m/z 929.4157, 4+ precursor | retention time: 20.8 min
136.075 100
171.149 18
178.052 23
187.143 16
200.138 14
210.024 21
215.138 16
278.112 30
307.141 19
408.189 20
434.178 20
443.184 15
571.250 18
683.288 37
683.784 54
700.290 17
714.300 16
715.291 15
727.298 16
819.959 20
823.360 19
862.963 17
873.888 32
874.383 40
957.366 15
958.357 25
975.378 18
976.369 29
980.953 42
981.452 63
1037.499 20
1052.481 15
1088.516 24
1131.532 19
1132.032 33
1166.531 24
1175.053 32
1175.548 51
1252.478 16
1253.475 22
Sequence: TPQNSADC(+57.02)TYN(+0.98)LSSTLTLTSTQYNSHKEYTC(+57.02)K [0.40]; TPQNSADC(+57.02)TYNLSSTLTLTSTQYNSHKEYTC(+57.02)K picked at isotope +1 [0.20]; TPQN(+0.98)SADC(+57.02)TYNLSSTLTLTSTQYNSHKEYTC(+57.02)K [0.10]; another sequence or form [0.30]
Peak labels under the best match: imm(Y) (136.075), int(TL-CO) (187.143), int(TL) (215.138), int(YN) (278.112), y2 (307.141), y3 (408.189), y4 (571.250), y5 (700.290), b7 (714.300), y13++ (823.360), y14++ (873.888), y14++ iso1 (874.383), b9-H2O (957.366), b9-NH3 (958.357), b9 (975.378), y16++ (980.953), y16++ iso1 (981.452), y17++ (1037.499), y8 (1052.481), y19++ (1131.532), y19++ iso1 (1132.032), y9 (1166.531), y20++ (1175.053), y20++ iso1 (1175.548), b11 (1253.475)

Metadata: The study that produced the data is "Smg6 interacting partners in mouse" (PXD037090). The biological material was derived from Mus musculus. The sample: material: testis lysate; treatment: control immunoprecipitation with rabbit IgG. enzyme=trypsin. Peptides were fragmented with HCD and the spectra were recorded on LTQ Orbitrap Elite.